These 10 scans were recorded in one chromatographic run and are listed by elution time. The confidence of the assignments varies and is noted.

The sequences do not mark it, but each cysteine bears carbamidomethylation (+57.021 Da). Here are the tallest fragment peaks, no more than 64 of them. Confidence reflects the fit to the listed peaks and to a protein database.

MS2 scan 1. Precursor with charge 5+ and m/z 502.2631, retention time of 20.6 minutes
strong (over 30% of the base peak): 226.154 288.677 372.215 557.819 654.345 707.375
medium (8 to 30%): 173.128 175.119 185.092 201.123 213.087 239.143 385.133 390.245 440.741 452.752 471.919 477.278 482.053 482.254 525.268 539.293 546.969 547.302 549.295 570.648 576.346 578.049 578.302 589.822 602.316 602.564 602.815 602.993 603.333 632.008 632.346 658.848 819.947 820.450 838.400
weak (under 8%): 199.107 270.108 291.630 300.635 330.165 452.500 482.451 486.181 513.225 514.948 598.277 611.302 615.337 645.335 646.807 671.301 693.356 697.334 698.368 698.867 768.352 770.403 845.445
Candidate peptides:
#1 TPDGN[Deamidated]KSPAPKPSDLRPGDVSSKR (confidence 0.99)
Elemental formula: C105H175N33O38 | Share of listed intensity explained: 64%
Matched peaks: {"y1": 175.119, "SP internal": 185.092, "b2": 199.107, "PD internal": 213.087, "PK internal": 226.154, "y4(2+)": 239.143, "PDG internal": 270.108, "y5(2+)": 288.677, "y10(3+)": 372.215, "PDGN[Deamidated] internal": 385.133, "y3": 390.245, "y13(3+)": 471.919, "y4": 477.278, "y23(5+)": 482.053, "y23(5+)+i": 482.254, "y23(5+)+2i": 482.451, "b5": 486.181, "PKPSD internal": 525.268, "y15(3+)": 546.969, "y15(3+)+i": 547.302, "y10(2+)": 557.819, "y16(3+)": 570.648, "y5": 576.346, "y17(3+)": 602.993, "y11(2+)": 615.337, "y18(3+)": 632.008, "y18(3+)+i": 632.346, "y12(2+)": 658.848, "b14(2+)": 697.334, "y13-18(2+)": 698.368, "y13-17(2+)": 698.867, "y13(2+)": 707.375, "y22(3+)": 770.403, "y15(2+)": 819.947, "y15(2+)+i": 820.450, "y8": 845.445}

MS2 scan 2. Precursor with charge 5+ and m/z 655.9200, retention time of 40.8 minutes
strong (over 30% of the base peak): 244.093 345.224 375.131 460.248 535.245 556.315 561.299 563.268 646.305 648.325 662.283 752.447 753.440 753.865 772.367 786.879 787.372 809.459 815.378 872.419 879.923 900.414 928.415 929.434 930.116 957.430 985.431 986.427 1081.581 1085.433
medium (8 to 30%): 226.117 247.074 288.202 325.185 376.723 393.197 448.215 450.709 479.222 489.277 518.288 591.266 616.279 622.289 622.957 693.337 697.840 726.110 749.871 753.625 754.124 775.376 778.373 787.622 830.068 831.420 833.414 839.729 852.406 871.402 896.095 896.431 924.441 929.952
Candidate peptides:
#1 MDQITAQKEEDKVGGTPSREQDAAQTDGLR picked at isotope +1 (confidence 0.90)
Elemental formula: C132H220N42O53S | Share of listed intensity explained: 34%
Matched peaks: {"b2": 247.074, "y2": 288.202, "y3": 345.224, "b3": 375.131, "y4": 460.248, "y5": 561.299, "b13-18(2+)": 749.871, "y14(2+)": 772.367, "b14-18(2+)": 778.373, "b14(2+)": 787.372, "b22(3+)": 815.378, "y8": 831.420, "y17-17(2+)": 871.402, "y24(3+)": 872.419, "y17(2+)": 879.923, "y25(3+)": 896.095, "y25(3+)+i": 896.431, "y9-17": 929.434}

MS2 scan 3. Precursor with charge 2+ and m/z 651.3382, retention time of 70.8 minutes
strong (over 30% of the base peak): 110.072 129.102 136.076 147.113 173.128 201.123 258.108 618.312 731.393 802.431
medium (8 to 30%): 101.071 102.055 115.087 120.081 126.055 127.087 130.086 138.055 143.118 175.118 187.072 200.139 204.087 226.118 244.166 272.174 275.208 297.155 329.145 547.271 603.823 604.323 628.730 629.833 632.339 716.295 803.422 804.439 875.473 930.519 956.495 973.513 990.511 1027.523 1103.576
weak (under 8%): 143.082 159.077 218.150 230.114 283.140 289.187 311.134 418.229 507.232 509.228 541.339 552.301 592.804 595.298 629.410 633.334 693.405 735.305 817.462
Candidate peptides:
#1 ADAAK[Carbamyl]ALAEEAAK (confidence 0.95)
Elemental formula: C54H92N16O21 | Share of listed intensity explained: 49%
Matched peaks: {"imm E": 102.055, "AA-28 internal": 115.087, "y1-18": 129.102, "y1-17": 130.086, "AA internal": 143.082, "y1": 147.113, "a2": 159.077, "b2": 187.072, "y2-18": 200.139, "y2-17": 201.123, "y2": 218.150, "a3": 230.114, "b3": 258.108, "y3": 289.187, "b4-18": 311.134, "b4": 329.145, "y4": 418.229, "y5": 547.271, "y6": 618.312, "y7": 731.393, "y8": 802.431}

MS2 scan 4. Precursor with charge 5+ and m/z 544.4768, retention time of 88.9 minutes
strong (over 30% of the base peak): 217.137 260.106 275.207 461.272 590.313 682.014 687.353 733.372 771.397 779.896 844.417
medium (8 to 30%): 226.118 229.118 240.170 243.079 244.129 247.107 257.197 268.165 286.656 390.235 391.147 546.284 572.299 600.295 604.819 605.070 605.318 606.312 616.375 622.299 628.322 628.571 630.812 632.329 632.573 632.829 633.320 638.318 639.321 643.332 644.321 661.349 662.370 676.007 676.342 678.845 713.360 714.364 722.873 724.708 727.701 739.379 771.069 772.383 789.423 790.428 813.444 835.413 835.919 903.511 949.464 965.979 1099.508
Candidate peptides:
#1 MQMLK[Carbamyl]LDKENALDRAEQAEADKK (confidence 0.45)
#2 [Carbamyl]-MQMLKLDKENALDRAEQAEADKK (confidence 0.20)
#3 [Carbamyl]-MQMLKLDKENAIDRAEQAEADKK (confidence 0.20)
#4 MQMLKLDK[Carbamyl]ENALDRAEQAEADKK (confidence 0.10)
Matched peaks, assuming the first: {"LD internal": 229.118, "b2-17": 243.079, "DK internal": 244.129, "y2-18": 257.197, "b2": 260.106, "y2": 275.207, "y5-18(2+)": 286.656, "y3": 390.235, "b3": 391.147, "y4": 461.272, "y5-18": 572.299, "y5": 590.313, "y11-17(2+)": 622.299, "y11(2+)": 630.812, "y17(3+)": 644.321, "y6": 661.349, "y12-17(2+)": 678.845, "y18(3+)": 682.014, "y12(2+)": 687.353, "y13-17(2+)": 714.364, "y13(2+)": 722.873, "y7-17": 772.383, "y14(2+)": 779.896, "y15-18(2+)": 835.413, "y15-18(2+)+i": 835.919, "y15(2+)": 844.417, "y17(2+)": 965.979}

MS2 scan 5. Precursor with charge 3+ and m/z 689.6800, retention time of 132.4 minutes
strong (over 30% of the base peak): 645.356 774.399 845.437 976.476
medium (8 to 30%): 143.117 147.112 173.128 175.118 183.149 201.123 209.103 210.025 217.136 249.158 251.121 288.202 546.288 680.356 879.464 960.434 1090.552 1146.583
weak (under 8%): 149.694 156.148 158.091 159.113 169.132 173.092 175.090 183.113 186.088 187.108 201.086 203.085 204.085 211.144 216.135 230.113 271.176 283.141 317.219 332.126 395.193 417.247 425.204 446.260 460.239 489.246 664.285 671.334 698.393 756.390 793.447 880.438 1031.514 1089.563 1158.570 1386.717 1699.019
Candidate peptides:
#1 ISKGEYGNAGIMAEVEELR picked at isotope +1 (confidence 0.90)
Elemental formula: C88H144N24O31S | Share of listed intensity explained: 66%
Matched peaks: {"y1-17": 158.091, "AE-28 internal": 173.092, "a2": 173.128, "MA-28 internal": 175.090, "y1": 175.118, "b2-18": 183.113, "NA internal": 186.088, "AE internal": 201.086, "b2": 201.123, "MA internal": 203.085, "SK internal": 216.135, "y2-17": 271.176, "y2": 288.202, "MAE internal": 332.126, "y3": 417.247, "b8(2+)": 425.204, "y4": 546.288, "y5": 645.356, "y6-18": 756.390, "y6": 774.399, "y7": 845.437, "b10-17": 960.434, "y8": 976.476, "y9": 1089.563, "b11": 1090.552, "y10": 1146.583}

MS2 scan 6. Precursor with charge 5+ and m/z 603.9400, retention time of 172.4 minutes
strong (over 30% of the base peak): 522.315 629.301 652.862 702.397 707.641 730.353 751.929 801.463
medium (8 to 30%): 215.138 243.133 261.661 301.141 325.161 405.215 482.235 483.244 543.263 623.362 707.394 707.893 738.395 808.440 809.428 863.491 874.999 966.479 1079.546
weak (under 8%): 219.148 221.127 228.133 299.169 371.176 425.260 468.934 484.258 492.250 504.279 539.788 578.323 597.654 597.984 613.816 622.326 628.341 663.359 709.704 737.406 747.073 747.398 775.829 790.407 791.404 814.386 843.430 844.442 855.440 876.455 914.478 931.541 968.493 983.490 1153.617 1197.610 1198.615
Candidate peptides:
#1 AVQEAQRAGIEIFVVVVGRQVNEPHIR picked at isotope +1 (confidence 0.90)
Elemental formula: C133H220N42O38 | Share of listed intensity explained: 39%
Matched peaks: {"y4(2+)": 261.661, "b3": 299.169, "y3": 425.260, "y4": 522.315, "y11(2+)": 652.862, "y12(2+)": 702.397, "y6-18": 747.398, "y13(2+)": 751.929, "y14(2+)": 801.463, "y15(2+)": 874.999, "y16(2+)": 931.541}

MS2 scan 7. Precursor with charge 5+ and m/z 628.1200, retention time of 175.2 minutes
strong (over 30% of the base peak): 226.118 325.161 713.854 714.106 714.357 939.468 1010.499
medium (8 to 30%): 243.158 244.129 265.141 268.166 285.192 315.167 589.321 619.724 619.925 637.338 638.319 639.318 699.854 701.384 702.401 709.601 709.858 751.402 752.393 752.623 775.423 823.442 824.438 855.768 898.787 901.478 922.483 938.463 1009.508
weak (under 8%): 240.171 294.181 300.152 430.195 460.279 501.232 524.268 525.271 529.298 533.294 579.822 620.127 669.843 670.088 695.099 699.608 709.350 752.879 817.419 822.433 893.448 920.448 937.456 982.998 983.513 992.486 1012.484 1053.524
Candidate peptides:
#1 [Carbamyl]-LKGTEDELDKYSEALKDAQEKLELAEK (confidence 0.90)
Elemental formula: C135H222N34O51 | Share of listed intensity explained: 16%
Matched peaks: {"b2-17": 268.166, "b2": 285.192, "y4": 460.279, "y14(3+)": 529.298, "y10(2+)": 579.822, "y5": 589.321, "y11(2+)": 637.338, "y12(2+)": 701.384, "y6": 702.401, "y21(3+)": 817.419, "y22(3+)": 855.768, "y23(3+)": 898.787, "y16(2+)": 901.478, "y17(2+)": 982.998}

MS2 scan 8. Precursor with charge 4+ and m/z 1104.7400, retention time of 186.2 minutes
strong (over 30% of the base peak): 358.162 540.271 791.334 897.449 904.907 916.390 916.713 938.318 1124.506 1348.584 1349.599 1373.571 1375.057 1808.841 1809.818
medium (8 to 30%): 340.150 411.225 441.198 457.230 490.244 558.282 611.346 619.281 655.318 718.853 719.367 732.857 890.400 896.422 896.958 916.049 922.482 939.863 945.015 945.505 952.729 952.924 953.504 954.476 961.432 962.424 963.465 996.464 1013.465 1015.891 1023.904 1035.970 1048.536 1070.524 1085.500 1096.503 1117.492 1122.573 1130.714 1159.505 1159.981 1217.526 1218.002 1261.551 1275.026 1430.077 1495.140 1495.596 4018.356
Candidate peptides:
#1 EEVVTVGNSVNEGLNQPTDDSCFDPYTVSHYAVGDEWER picked at isotope +1 (confidence 0.80)
Matched peaks: {"b3-18": 340.150, "b3": 358.162, "b4": 457.230, "y3": 490.244, "b5-18": 540.271, "b5": 558.282, "y4": 619.281, "y6": 791.334, "y7": 890.400, "b9-18": 897.449, "y15(2+)": 904.907, "y23(3+)": 916.049, "y23(3+)+i": 916.390, "y8": 961.432, "y16(2+)": 962.424, "y17(2+)": 1035.970, "y9": 1124.506, "y19(2+)": 1159.505, "y10": 1261.551, "y11": 1348.584, "y23(2+)": 1373.571, "y15": 1808.841}

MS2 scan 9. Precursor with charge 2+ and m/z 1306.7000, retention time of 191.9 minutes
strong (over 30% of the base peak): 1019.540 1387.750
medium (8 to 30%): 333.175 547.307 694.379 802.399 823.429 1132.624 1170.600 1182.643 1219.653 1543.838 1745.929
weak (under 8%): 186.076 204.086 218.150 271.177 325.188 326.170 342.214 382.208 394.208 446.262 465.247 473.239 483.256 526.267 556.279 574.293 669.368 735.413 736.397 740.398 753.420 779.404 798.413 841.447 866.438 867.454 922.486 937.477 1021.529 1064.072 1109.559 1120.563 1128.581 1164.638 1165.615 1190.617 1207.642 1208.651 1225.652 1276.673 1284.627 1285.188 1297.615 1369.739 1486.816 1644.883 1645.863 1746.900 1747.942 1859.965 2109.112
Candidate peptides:
#1 [Carbamyl]-VKASGPGLNTTGVPASLPVEFTIDAK (confidence 0.98)
Elemental formula: C116H190N30O38 | Share of listed intensity explained: 74%
Matched peaks: {"y2": 218.150, "b2": 271.177, "b3-17": 325.188, "PVE internal": 326.170, "y3": 333.175, "b3": 342.214, "PGLN internal": 382.208, "y4": 446.262, "PVEF internal": 473.239, "PGLNT internal": 483.256, "y5": 547.307, "y6": 694.379, "b8-18": 735.413, "b8-17": 736.397, "b8": 753.420, "y7": 823.429, "b9": 867.454, "y8": 922.486, "y9": 1019.540, "y21(2+)": 1064.072, "b12-17": 1109.559, "y10": 1132.624, "b13-18": 1207.642, "b13-18+i": 1208.651, "y11": 1219.653, "b13": 1225.652, "y13-18": 1369.739, "y13": 1387.750, "y14": 1486.816, "y15": 1543.838, "y16": 1644.883, "y17": 1745.929, "y18": 1859.965, "y21-18": 2109.112}

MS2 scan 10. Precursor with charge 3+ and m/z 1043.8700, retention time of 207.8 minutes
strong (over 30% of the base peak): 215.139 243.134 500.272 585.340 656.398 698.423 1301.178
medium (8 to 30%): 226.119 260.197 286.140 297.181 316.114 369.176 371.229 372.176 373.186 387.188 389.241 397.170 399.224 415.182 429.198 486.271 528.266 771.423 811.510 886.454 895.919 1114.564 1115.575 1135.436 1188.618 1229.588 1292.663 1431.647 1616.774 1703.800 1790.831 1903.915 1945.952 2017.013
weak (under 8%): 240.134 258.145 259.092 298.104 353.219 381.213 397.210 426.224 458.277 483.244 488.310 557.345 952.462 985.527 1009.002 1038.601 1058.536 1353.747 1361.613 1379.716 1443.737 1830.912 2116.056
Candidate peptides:
#1 IEEGVPQFLVLISSGKSDDEVDDPAVELK picked at isotope +1 (confidence 0.90)
Elemental formula: C138H222N32O50 | Share of listed intensity explained: 81%
Matched peaks: {"a2": 215.139, "PQ internal": 226.119, "b2": 243.134, "EE internal": 259.092, "y2": 260.197, "EGV internal": 286.140, "EEG-18 internal": 298.104, "EEG internal": 316.114, "y3-18": 371.229, "b3": 372.176, "PQF internal": 373.186, "y3": 389.241, "PAVE internal": 397.210, "EEGV internal": 415.182, "b4": 429.198, "PQFL internal": 486.271, "y4": 488.310, "a5": 500.272, "b5": 528.266, "PQFLV internal": 585.340, "y6": 656.398, "PQFLVL internal": 698.423, "y7": 771.423, "y8": 886.454, "y17(2+)": 895.919, "y18(2+)": 952.462, "y9": 985.527, "y19(2+)": 1009.002, "y20(2+)": 1058.536, "y10": 1114.564, "y10+i": 1115.575, "y22(2+)": 1188.618, "y11": 1229.588, "y24-17(2+)": 1292.663, "y24(2+)": 1301.178, "y13": 1431.647, "y27(2+)": 1443.737, "y15": 1616.774, "y16": 1703.800, "y17": 1790.831, "y18": 1903.915, "y19": 2017.013, "y20": 2116.056}

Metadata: The sample was prepared from Homo sapiens. Experimental condition: material: saphenous vein tissue; clinical group: varicose vein; extract: 4 M guanidine hydrochloride extract. Protease for the digest: trypsin. Fragmentation was done with HCD.